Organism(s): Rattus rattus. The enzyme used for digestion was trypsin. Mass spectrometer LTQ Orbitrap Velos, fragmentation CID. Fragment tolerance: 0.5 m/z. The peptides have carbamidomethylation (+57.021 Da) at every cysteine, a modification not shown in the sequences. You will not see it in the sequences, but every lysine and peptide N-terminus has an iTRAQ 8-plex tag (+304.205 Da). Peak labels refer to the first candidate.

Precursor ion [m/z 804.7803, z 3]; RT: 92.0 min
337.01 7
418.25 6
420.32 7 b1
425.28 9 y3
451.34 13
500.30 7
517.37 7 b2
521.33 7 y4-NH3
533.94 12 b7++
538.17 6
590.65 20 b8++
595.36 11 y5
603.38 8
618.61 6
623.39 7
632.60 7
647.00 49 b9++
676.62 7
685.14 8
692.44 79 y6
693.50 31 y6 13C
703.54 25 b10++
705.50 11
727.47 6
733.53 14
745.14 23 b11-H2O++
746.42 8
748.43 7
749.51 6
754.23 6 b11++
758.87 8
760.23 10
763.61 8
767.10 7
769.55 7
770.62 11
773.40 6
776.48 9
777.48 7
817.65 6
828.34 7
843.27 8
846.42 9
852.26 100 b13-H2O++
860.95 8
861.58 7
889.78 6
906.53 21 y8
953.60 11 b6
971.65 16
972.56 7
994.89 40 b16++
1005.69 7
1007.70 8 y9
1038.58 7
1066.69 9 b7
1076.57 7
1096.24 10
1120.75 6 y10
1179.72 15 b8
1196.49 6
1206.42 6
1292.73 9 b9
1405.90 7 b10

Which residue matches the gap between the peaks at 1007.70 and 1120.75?
The observed gap, 113.05, agrees with the residue mass of leucine or isoleucine (L/I), 113.08.

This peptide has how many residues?
19 residues long.

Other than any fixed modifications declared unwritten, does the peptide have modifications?
No modifications to list.

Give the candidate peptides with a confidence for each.
1) DPSAYDLLILTTIPGLSYR (99%)

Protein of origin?
Ab2-450 (Man2b2, Q7TP34, Rattus norvegicus), residues 667 to 685 (other genes whose proteins hold it: 1).

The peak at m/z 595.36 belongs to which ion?
Assignment for m/z 595.36: y5, i.e. the last 5 residues (GLSYR), charge 1+.

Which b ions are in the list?
b1, b2, b6, b7, b8, b9, b10, b11 and b16.